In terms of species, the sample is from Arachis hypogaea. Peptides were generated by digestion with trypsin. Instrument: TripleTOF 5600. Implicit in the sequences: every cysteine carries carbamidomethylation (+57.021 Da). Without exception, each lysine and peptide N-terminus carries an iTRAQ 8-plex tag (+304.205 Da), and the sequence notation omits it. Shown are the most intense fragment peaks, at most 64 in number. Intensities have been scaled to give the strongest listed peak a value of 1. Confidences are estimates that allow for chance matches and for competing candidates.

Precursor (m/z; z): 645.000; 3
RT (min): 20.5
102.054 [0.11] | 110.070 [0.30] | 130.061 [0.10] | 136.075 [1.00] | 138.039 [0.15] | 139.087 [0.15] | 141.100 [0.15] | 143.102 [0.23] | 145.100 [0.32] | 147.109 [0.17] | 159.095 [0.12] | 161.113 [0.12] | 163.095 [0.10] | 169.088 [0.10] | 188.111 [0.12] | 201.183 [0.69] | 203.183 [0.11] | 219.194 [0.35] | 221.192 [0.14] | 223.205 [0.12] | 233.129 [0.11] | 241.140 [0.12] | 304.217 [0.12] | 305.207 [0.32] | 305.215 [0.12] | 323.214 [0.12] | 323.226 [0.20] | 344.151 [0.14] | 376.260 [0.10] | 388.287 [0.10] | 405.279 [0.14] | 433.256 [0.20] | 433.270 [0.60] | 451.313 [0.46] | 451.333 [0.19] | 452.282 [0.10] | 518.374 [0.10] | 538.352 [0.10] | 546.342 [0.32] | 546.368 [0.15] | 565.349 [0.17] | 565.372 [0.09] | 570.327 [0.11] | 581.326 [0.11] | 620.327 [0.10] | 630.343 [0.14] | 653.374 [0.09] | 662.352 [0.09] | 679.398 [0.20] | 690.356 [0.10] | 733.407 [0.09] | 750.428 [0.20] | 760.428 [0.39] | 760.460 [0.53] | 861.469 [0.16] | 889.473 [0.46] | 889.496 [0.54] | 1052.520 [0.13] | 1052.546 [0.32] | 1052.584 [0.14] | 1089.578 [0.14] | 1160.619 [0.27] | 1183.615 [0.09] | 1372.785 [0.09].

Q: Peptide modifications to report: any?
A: No.

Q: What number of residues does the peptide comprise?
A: The peptide has 11 residues.

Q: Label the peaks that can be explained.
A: 102.054 -> imm(E) | 136.075 -> imm(Y) | 305.215 -> whole tag | 344.151 -> internal VDE | 405.279 -> a1+ | 433.270 -> b1+ | 451.313 -> y1+ | 518.374 -> a2+ | 546.368 -> b2+ | 565.372 -> y2+ | 662.352 -> y3-NH3+ | 679.398 -> y3+ | 733.407 -> y4-NH3+ | 750.428 -> y4+ | 760.460 -> b4+ | 889.496 -> b5+ | 1052.546 -> b6+ | 1183.615 -> b7+

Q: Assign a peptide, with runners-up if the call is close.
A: QIVDEYMANNK
Reliability: 99%